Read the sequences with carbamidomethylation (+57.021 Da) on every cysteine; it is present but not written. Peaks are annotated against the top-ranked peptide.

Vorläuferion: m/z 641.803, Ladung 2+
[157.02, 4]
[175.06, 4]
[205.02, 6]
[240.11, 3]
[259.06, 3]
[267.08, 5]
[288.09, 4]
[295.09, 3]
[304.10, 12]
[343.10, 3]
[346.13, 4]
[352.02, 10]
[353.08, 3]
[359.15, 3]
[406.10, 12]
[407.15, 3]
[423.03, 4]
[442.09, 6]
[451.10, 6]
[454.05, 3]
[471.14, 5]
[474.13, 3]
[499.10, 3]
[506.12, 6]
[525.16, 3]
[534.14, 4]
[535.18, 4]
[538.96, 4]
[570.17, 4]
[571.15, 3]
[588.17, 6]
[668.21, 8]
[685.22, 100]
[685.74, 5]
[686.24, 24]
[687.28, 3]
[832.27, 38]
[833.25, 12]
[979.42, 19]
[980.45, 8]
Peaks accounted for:
ion	m/z
y1	175.06
b3	304.10
y6++	343.10
y3	346.13
b4	451.10
y4	474.13
y5	588.17
y6-NH3	668.21
y6	685.22
y7	832.27
y7 iso1	833.25
y8	979.42
y8 iso1	980.45
Shortlist: {"VGM[Oxidation]FFPNQNGR": "99%"}
Modified residues: oxidation on M3
Formula: C56H83N17O16S
Monoisotopic mass: 1281.5924 Da
Share of listed intensity explained: 61%
Backbone bonds with an ion: 7 of 10
Neutral mass: 1281.591 Da

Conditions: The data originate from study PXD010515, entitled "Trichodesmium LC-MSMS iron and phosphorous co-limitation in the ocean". In terms of species, the sample is from Trichodesmium erythraeum IMS101. Sample details: strain: IMS101. Proteins were proteolysed with trypsin. The experiment used Orbitrap Fusion as its mass spectrometer. Low-resolution MS/MS; allow 0.5 m/z on fragment masses.